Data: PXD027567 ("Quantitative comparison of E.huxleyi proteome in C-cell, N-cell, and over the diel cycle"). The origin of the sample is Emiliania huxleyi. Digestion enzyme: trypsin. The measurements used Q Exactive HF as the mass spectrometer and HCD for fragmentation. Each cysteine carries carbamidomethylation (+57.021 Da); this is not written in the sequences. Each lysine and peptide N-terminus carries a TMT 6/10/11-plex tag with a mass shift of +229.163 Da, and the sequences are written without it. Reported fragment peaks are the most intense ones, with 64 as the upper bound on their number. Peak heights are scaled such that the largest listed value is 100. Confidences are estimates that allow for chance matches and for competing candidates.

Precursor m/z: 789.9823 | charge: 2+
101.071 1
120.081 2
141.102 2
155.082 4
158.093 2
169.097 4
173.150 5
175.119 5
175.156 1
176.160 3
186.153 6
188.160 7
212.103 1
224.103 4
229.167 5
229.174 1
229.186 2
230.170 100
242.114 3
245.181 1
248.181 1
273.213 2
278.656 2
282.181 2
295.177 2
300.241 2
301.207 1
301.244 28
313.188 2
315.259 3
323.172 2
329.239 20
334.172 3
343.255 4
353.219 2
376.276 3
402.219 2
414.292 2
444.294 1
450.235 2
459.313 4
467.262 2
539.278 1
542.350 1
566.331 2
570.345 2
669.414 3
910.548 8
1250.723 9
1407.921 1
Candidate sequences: {"VPGSVPALANVGIR": 0.75}
Measured neutral mass: 1577.950 Da
Ions assigned:
ion	m/z
y1	175.12
y4	444.29
y9	910.55
y13	1250.72
b1	329.24
b4	570.35
b5	669.41
y1-NH3	158.09
a1	301.24
a4	542.35
PGS-H2O internal	224.10
PGS internal	242.11
PAL internal	282.18
PALA internal	353.22
PALAN internal	467.26
PALANV internal	566.33
intact tag	230.17